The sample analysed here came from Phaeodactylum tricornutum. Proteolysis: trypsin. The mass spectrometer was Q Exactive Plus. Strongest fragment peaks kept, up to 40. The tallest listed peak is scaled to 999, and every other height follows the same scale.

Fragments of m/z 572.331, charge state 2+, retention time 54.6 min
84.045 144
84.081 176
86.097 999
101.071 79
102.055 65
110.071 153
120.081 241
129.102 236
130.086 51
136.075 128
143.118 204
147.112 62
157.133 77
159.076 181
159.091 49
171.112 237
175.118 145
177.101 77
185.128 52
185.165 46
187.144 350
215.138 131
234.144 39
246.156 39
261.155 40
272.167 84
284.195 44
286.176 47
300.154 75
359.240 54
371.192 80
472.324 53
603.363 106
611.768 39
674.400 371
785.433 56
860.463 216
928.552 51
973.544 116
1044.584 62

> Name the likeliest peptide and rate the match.
VALE(cam)AMILAR
Est. probability: 90%

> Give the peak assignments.
175.12 → y1
246.16 → y2
359.24 → y3
472.32 → y4
603.36 → y5
674.40 → y6
860.46 → y7
973.54 → y8
1044.58 → y9
171.11 → b2
284.20 → b3
143.12 → a2
157.13 → internal-AL-CO
185.13 → internal-AL
300.15 → internal-LE(cam)
371.19 → internal-ALE(cam)
86.10 → immonium L/I

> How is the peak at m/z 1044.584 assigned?
m/z 1044.584, ion y9, the last 9 residues (ALEAMILAR), charge 1+.